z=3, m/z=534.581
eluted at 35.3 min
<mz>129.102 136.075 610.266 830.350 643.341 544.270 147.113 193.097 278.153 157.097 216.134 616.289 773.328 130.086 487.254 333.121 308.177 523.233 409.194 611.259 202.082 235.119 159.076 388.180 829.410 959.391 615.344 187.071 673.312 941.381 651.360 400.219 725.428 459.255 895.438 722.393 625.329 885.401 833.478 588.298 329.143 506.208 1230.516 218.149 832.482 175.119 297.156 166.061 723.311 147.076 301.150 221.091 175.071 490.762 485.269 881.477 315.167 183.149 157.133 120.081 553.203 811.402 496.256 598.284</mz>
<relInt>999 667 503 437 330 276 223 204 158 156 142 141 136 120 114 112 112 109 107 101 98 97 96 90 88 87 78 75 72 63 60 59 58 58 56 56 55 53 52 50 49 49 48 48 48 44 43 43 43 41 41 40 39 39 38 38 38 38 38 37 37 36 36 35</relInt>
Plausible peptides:
1. GVSKGDVEGYSNMMK (0.99)
Calculated monoisotopic mass: 1600.7225 Da
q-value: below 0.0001
Stretches of unproven order: G1-V2, S3-K4, G5-D6
Identified fragments:
147.113,y(1)
278.153,y(2)
409.194,y(3)
523.233,y(4)
610.266,y(5)
773.328,y(6)
830.350,y(7)
959.391,y(8)
1230.516,y(11)
723.311,y(13)^2+
157.097,b(2)
544.270,b(6)
643.341,b(7)
829.410,b(9)
130.086,y(1)-17
506.208,y(4)-17
941.381,y(8)-18
625.329,b(7)-18
811.402,b(9)-18
129.102,a(2)
216.134,a(3)
615.344,a(7)
159.076,internal EG-28
187.071,internal EG
193.097,internal GY-28
202.082,internal SN
221.091,internal GY
301.150,internal KGD
333.121,internal SNM
388.180,internal SKGD
400.219,internal KGDV
136.075,immonium Y

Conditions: Sample species: Maribacter sp. MAR_2009_72. Sample details: strain: MAR_2009_72 (DSM 29384); material: cells; medium: HaHa_100V with 0.3 g/L casamino acids; treatment: galactose; dose: 2 g/L; time: harvest at OD600 0.25. Digestion protease: trypsin. The instrument in this experiment was Q Exactive HF; ions were fragmented by HCD.